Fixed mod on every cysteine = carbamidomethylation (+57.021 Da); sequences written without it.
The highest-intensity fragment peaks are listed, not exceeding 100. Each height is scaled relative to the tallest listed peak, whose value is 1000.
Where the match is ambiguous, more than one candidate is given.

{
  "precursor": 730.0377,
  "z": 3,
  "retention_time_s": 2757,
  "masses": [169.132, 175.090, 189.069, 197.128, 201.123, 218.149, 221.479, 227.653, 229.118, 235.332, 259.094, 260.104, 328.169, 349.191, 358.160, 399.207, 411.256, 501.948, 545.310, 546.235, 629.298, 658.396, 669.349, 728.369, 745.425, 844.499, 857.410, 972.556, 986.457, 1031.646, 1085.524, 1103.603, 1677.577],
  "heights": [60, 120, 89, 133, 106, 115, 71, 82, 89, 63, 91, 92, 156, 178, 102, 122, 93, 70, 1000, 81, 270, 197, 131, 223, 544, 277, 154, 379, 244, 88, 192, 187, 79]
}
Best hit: MADPTIVEEVMGAVSIPVMAK - 99%
PTMs: none; Elemental formula: C95H162N22O30S3; Error: -3.5 ppm; Intensity explained: 88%; Backbone bonds with an ion: 12 of 20; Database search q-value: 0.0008; Observed mass: 2187.091 Da; Residues whose order the peaks leave open: M1-I6, G12-A13, P17-V18, A20-K21
Identified fragments:
545.310 y5
745.425 y7
972.556 y10
844.499 y8
629.298 b6
986.457 b9
728.369 b7
658.396 y6
1085.524 b10
1103.603 y11
349.191 y3
328.169 PVM internal
857.410 b8
197.128 PV internal
669.349 PTIVEE internal
399.207 PVMA internal
175.090 a2
218.149 y2
201.123 y2-NH3
358.160 VEE internal
259.094 EE internal
189.069 MG internal
229.118 VE internal
169.132 PV-CO internal

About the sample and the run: Proteolysis was carried out with trypsin. Fragmentation was carried out by HCD, with Q Exactive HF as the instrument.